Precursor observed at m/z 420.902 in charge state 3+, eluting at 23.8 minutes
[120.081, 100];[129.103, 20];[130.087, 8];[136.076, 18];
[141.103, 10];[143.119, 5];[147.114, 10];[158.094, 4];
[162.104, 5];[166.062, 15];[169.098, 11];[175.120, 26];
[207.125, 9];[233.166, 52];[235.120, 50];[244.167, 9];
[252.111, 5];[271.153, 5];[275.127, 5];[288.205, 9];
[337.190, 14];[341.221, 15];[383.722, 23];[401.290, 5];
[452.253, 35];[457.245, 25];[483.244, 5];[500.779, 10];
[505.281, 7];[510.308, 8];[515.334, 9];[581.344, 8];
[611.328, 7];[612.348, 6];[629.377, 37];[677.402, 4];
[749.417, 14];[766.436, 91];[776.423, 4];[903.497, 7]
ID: FLPHHNNLLR
Confidence: 0.99
Competing matches: none close
Modifications: none
Elemental formula: C58H89N19O13
Theoretical neutral mass: 1259.6887 Da
Explained intensity: 72%
Bonds covered: 8 of 9
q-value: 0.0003
Observed mass: 1259.684 Da
Ions assigned: {"120.081": "immonium F", "158.094": "y1-NH3", "175.120": "y1", "207.125": "int(PH-CO)", "233.166": "a2", "235.120": "int(PH)", "252.111": "int(HN)", "275.127": "int(HH)", "288.205": "y2", "341.221": "int(NLL)", "383.722": "y6(2+)", "401.290": "y3", "452.253": "y7(2+)", "500.779": "y8(2+)", "515.334": "y4", "612.348": "y5-NH3", "629.377": "y5", "749.417": "y6-NH3", "766.436": "y6", "903.497": "y7"}

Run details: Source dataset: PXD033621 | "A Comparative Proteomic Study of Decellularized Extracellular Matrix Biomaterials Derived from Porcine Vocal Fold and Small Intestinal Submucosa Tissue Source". The sample originates from Sus scrofa. Experimental condition: material: vocal fold; treatment: decellularized. Digestion was done with trypsin. The mass spectrometer used for acquisition was Orbitrap Fusion.